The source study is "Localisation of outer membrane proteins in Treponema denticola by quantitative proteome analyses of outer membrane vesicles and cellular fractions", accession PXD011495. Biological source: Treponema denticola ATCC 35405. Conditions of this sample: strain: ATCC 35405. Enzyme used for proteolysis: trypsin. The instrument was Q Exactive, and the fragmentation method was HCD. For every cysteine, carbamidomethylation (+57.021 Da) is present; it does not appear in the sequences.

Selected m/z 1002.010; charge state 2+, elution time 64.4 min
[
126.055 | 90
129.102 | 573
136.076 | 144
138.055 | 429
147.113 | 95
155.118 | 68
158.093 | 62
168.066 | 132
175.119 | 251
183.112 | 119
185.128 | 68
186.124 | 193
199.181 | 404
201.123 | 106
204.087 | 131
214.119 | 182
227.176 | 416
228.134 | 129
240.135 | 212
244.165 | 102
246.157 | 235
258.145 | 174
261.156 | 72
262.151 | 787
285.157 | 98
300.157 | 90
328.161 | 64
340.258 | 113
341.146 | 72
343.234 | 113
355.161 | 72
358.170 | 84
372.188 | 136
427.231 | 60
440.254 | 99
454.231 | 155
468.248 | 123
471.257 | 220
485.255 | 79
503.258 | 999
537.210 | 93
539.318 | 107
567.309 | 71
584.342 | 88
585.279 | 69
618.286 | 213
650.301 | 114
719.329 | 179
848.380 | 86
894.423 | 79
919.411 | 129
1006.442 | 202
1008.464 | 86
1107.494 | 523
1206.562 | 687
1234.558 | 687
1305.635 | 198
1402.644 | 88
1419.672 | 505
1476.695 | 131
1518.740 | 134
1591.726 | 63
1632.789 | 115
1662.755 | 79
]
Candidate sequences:
  ISGLNVNVVTSAETDQEAR | confident
Mods: none
Elemental formula: C82H139N25O33
Precursor neutral mass: 2002.005 Da
Ion assignments:
- y1-NH3+, 158.093
- y1+, 175.119
- b2-H2O+, 183.112
- int. NV-CO, 186.124
- b2+, 201.123
- int. NV, 214.119
- int. LN, 228.134
- b3-H2O+, 240.135
- y2+, 246.157
- b3+, 258.145
- int. GLN, 285.157
- int. NVN, 328.161
- y3-NH3+, 358.170
- int. SGLN, 372.188
- int. NVNV, 427.231
- b5-NH3+, 468.248
- y4+, 503.258
- b6-NH3+, 567.309
- b6+, 584.342
- y5+, 618.286
- y6+, 719.329
- y7+, 848.380
- y8+, 919.411
- y9+, 1006.442
- y10+, 1107.494
- y11+, 1206.562
- y12+, 1305.635
- y13-NH3+, 1402.644
- y13+, 1419.672
- y14+, 1518.740
- y15+, 1632.789